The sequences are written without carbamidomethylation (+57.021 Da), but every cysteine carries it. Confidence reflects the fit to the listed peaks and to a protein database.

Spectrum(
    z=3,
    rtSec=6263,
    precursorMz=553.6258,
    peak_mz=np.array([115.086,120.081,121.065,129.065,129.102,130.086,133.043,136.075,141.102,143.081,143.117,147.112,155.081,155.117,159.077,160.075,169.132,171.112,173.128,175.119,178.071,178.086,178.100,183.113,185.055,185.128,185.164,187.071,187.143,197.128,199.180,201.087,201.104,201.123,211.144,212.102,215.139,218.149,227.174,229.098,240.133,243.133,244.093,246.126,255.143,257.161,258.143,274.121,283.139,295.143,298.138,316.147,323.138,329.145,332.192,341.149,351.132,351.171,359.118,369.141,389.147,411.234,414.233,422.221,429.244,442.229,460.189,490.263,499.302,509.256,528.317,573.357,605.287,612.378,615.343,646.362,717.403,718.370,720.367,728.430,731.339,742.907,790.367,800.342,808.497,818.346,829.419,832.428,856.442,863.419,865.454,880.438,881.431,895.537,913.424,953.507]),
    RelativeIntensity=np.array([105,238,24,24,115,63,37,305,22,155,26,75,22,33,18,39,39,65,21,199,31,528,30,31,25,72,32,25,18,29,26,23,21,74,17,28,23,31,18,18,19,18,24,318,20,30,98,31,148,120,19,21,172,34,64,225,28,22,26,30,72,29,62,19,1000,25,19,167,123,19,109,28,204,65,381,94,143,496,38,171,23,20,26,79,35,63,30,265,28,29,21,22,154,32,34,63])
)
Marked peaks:
- y1, 147.112
- y3, 332.192
- y4, 429.244
- y5, 528.317
- y6, 615.343
- y7, 728.430
- b2, 143.081
- b4, 329.145
- b5, 442.229
- b9, 818.346
- y1-H2O, 129.102
- y1-NH3, 130.086
- y2-H2O, 257.161
- y2-NH3, 258.143
- y4-H2O, 411.234
- b9-H2O, 800.342
- b10-H2O, 913.424
- a2, 115.086
- a5, 414.233
- internal PGQ, 283.139
- internal DSL-H2O, 298.138
- internal DSL, 316.147
Best match: AAEGISSDSLLSVPGQK
Confidence: 99%
Formula: C70H119N19O27
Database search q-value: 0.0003
Protein match: DmX-like protein 2 (Dmxl2, Q8BPN8)
Order taken from the database: E3-G4, S6-S9, G15-Q16

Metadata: Biological source: Mus musculus. The sample: material: whole brain lysate immunoprecipitate; treatment: anti-Gαo IP, GDP; dose: 100 µM nucleotide; extract: gel plug in-gel tryptic digest. Enzyme used for proteolysis: trypsin. Measured on Q Exactive Plus.